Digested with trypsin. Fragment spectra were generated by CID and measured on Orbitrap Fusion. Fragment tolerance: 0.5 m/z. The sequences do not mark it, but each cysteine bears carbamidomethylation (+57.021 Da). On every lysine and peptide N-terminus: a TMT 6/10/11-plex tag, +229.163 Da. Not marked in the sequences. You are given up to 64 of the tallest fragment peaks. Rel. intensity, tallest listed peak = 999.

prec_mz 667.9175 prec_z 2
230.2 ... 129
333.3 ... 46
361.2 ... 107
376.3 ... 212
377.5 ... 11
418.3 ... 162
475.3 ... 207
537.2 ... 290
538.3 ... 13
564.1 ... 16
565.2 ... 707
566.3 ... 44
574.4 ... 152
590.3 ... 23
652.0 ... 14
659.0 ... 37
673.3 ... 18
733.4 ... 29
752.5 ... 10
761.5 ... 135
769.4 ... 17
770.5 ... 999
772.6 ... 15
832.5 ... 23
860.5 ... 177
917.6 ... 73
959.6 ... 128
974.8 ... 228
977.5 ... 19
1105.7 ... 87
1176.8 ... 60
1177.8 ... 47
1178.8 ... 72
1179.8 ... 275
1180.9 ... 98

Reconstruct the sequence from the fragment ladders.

Neutral precursor mass: 1333.820 Da, from m/z 667.9175 at charge 2+.

y series, read from the C-terminus, beginning at water plus a proton (19.018):
y1 376.3: +357.3 = K(+229.16)
y2 475.3: +99.0 = V
y3 574.4: +99.1 = V
y5 770.5: +196.1 = a gap, perhaps P + V
y6 917.6: +147.1 = F
y7 974.8: +57.2 = G
What remains between the final y ion and the whole peptide (MH+)? 360.0 = M with the terminal +229.16

b series | from N-terminus | start H+ (1.007):
b1 361.2: +360.2 = M with the terminal +229.16
b2 418.3: +57.1 = G
b3 565.2: +146.9 = F
b5 761.5: +196.3 = a gap, perhaps P + V
b6 860.5: +99.0 = V
b7 959.6: +99.1 = V
Subtracting water and the last b ion from MH+: 357.2 = K(+229.16)

These steps get as far as MGF<196.3>VVK, leaving the gaps open.

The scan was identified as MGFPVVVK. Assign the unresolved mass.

- PV: calculated 196.121, observed 196.3
Its calculated mass is 1333.820 Da, and the precursor gives 1333.820.

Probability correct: 99%
Peak annotations: y1 = 376.3, y2 = 475.3, y3 = 574.4, y5 = 770.5, y6 = 917.6, y7 = 974.8, b1 = 361.2, b2 = 418.3, b3 = 565.2, b5 = 761.5, b6 = 860.5, b7 = 959.6, y5-H2O = 752.5, a1 = 333.3, a3 = 537.2, a5 = 733.4, a6 = 832.5, precursor-H2O(2+) = 659.0, y1+i = 377.5, b3+i = 566.3